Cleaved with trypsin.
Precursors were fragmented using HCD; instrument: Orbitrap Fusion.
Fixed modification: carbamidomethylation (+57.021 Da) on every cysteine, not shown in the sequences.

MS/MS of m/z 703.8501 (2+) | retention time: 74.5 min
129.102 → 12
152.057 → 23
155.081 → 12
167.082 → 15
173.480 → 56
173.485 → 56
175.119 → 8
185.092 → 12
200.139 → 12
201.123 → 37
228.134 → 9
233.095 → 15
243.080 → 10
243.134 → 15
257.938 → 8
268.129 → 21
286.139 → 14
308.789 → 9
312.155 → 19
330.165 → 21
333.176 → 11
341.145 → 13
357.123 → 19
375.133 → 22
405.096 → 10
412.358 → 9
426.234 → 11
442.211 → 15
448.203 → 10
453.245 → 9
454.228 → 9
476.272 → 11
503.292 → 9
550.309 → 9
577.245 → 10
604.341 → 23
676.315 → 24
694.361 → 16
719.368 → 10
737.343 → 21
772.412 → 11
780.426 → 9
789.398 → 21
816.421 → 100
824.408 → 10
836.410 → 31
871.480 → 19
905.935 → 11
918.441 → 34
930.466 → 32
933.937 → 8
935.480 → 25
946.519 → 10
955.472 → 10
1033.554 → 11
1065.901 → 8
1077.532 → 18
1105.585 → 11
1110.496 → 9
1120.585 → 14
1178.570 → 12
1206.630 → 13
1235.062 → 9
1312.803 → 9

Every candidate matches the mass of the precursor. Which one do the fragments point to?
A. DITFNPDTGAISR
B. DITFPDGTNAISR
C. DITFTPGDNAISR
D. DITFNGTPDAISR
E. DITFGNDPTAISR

The peptide is DITFNPDTGAISR (A). Matches among the b and y ions: 9 for A, 5 for B, 5 for C, 6 for D and 5 for E.

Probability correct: 0.99
Peaks accounted for:
ion	m/z
y8	816.421
a2	201.123
y9	930.466
y6	604.341
b3	330.165
b3-H2O	312.155
y10	1077.532
y11	1178.570
y7	719.368
y5	503.292
y1	175.119